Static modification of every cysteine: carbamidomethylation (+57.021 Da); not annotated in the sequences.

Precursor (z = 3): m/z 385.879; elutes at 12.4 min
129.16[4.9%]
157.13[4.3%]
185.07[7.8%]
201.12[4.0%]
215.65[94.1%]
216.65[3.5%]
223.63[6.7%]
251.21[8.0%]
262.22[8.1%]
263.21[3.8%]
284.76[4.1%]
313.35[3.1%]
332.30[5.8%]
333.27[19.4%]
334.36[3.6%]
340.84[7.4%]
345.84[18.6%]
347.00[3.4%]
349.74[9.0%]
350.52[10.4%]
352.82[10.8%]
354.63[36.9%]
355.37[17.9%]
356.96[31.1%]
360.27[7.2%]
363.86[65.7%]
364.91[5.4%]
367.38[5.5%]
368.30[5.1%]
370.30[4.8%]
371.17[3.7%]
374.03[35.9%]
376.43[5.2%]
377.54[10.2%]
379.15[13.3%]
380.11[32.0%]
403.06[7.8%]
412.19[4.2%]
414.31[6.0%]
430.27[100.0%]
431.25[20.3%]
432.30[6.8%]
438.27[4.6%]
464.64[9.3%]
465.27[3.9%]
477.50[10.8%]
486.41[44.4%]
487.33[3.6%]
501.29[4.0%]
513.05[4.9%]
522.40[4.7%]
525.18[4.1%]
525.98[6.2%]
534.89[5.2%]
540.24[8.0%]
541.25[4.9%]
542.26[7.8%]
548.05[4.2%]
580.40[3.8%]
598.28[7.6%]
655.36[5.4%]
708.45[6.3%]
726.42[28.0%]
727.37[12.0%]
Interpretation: SPSKPASAPASR
Confidence: confident, 99%
Calculated monoisotopic mass: 1154.6044 Da; Bonds covered: 8 of 11; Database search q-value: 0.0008; Protein's organism: Homo sapiens; Observed mass: 1154.615 Da; Specificity: one end was not made by the enzyme
Ion assignments:
262.22: y2
333.27: y3
430.27: y4
215.65: y4++
501.29: y5
251.21: y5++
379.15: y8++
486.41: y10++
534.89: y11++
356.96: y11+++
185.07: b2
284.76: b6++
655.36: b7
726.42: b8
363.86: b8++
477.50: y10-H2O++
708.45: b8-H2O
380.11: precursor-H2O+++
431.25: y4 M+1
727.37: b8 M+1

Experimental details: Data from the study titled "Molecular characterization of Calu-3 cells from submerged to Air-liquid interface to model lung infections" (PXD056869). The sample originates from Homo sapiens. Cells lysed in 8 M urea, sonicated, reduced with DTT, alkylated with IAA, trypsin digested, C18 desalted. EASY-Spray C18 50 cm nLC1000, 80 min gradient, Orbitrap Velos, CID top 20 DDA. Conditions of this sample: strain: Calu-3; material: lung epithelial cells. Digestion protease: trypsin. MS/MS on LTQ Orbitrap Velos, fragmentation by CID. Expect fragment mass errors of up to 0.5 m/z.